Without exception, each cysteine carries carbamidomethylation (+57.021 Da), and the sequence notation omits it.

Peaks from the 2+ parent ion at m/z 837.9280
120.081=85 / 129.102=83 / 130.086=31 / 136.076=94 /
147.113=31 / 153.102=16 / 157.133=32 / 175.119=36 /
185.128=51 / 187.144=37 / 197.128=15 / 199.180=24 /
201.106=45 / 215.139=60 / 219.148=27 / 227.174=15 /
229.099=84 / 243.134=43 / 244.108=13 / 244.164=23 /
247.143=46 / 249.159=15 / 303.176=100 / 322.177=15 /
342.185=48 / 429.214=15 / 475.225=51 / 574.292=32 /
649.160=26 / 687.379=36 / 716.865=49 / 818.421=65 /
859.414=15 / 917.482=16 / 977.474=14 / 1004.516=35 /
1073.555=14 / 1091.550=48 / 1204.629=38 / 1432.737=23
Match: ELPMLSSVMLVGDQR
Conf.: 99%
Runners-up: none close
Monoisotopic mass: 1673.8481 Da | Mass error: -3.9 ppm | Explained intensity: 54% | Bonds covered: 11 of 14 | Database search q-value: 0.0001 | Source protein: long-chain-fatty-acid--CoA ligase (TRIADDRAFT_49993, B3RRR3) | Neutral mass: 1673.841 Da | Order not shown by the fragments: E1-L2, P3-M4, G12-D13
Peak identities: 175.12 (y1 +R), 303.18 (y2 +Q), 475.23 (y4 +GD), 574.29 (y5 +V), 687.38 (y6 +L), 818.42 (y7 +M), 917.48 (y8 +V), 1004.52 (y9 +S), 1091.55 (y10 +S), 1204.63 (y11 +L), 1432.74 (y13 +PM), 716.87 (y13++), 243.13 (b2 +EL), 322.18 (b3-H2O), 215.14 (a2), 201.11 (internal PM-CO), 229.10 (internal PM), 342.19 (internal LPM), 429.21 (internal PMLS)

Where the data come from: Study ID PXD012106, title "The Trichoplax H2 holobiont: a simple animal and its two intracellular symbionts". Biological source: Trichoplax sp. H2. Enzymatic digestion was performed using trypsin. Fragmentation by HCD; spectra measured on Q Exactive.